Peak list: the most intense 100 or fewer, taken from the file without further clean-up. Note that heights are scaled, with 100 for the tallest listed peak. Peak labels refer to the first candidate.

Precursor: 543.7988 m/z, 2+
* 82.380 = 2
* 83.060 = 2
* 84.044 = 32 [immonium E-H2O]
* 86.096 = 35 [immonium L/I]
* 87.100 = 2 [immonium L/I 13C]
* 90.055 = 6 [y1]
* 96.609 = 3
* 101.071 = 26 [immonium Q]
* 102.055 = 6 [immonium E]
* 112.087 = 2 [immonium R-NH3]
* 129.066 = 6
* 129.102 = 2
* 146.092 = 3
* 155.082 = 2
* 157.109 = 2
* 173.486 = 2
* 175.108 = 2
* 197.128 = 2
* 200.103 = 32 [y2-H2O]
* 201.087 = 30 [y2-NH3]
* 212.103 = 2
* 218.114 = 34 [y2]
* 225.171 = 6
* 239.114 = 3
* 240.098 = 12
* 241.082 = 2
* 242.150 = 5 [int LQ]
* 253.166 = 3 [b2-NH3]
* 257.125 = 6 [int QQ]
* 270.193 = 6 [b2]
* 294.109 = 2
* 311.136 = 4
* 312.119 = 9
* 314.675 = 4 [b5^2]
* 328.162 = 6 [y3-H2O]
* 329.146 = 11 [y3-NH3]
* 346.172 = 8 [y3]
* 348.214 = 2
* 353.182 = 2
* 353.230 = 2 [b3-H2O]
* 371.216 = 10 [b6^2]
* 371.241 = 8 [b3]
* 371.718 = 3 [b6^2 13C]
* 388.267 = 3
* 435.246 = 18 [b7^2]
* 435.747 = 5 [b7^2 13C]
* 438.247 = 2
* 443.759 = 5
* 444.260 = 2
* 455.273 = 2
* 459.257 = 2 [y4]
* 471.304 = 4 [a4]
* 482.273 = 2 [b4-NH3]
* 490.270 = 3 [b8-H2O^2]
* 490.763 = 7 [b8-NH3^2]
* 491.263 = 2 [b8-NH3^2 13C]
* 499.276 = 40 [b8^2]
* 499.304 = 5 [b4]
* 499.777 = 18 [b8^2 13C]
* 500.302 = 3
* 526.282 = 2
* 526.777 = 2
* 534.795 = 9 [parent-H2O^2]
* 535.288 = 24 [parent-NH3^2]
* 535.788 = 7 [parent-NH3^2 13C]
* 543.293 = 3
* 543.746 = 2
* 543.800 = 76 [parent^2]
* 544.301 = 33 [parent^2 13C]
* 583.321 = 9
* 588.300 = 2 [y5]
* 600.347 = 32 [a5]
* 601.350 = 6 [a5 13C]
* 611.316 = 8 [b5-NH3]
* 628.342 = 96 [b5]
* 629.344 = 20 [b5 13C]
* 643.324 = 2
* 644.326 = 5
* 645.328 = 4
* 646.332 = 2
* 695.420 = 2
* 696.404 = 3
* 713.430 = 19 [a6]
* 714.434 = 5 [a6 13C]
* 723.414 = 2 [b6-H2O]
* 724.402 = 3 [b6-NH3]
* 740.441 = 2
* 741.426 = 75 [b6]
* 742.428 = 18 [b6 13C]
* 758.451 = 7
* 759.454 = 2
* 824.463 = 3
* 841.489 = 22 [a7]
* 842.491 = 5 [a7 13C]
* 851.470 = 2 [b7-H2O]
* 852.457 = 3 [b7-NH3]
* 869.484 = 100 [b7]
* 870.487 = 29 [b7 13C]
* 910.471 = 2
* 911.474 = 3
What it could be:
* RLTQELQQA 99%
Molecular formula: C45H79N15O16; Monoisotopic mass: 1085.5829 Da; Mass error: +0.1 ppm; Matched intensity: 87%; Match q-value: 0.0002; Protein: Centromere protein F (CENPF, P49454); Residues: 420-428; Species: Homo sapiens; Neutral mass: 1085.583 Da

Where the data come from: This one is from Homo sapiens. Experimental condition: run type: fraction series; strain: SK-N-MC expressing HLA-A*02:01; material: cells; health: Ewing sarcoma; treatment: interferon gamma; dose: 100 IU/mL; time: 24 h; extract: HLA class I peptides (bb7.2 immunoprecipitation); fraction: 2. The experiment did not involve protease digestion of the sample. Mass spectrometer Orbitrap Fusion, fragmentation HCD.